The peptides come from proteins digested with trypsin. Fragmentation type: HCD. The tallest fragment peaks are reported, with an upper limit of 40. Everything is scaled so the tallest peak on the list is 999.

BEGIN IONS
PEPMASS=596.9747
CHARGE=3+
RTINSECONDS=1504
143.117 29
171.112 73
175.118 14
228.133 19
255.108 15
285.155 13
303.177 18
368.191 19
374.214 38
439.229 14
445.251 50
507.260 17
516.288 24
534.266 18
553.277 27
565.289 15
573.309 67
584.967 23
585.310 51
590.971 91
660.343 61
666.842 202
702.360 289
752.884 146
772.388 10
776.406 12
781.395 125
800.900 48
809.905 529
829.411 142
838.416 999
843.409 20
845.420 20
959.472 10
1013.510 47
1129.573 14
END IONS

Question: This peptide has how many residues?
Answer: 21 residues long.

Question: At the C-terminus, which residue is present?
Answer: Arginine [R].

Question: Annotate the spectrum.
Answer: 838.416 y20^2; 809.905 y19^2; 702.360 y16^2; 666.842 y15^2; 752.884 y17^2; 829.411 y20-H2O^2; 781.395 y18^2; 590.971 precursor-H2O^3; 171.112 b2; 573.309 y7; 660.343 y8; 585.310 y14^2; 445.251 y5; 800.900 y19-H2O^2; 1013.510 y13; 374.214 y4; 143.117 a2; 516.288 y6; 845.420 y11; 228.133 b3; 368.191 b5-H2O; 303.177 y3; 507.260 y13^2; 565.289 b13^2; 439.229 b6-H2O; 1129.573 b13; 175.118 y1; 285.155 b4; 776.406 b8; 772.388 b19^2

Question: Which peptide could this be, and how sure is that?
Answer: LGGGTAYRPAGGASGAAAGAR
How sure: 0.99
Lower-ranked matches: n/a

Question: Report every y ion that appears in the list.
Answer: y1, y3, y4, y5, y6, y7, y8, y11, y13, y14, y15, y16, y17, y18, y19 and y20.

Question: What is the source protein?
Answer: Derlin (AAT19DRAFT_15083, A0A2T0A9M9, Rhodotorula toruloides), residues 236 to 256; the same sequence is also encoded elsewhere (other genes: 1).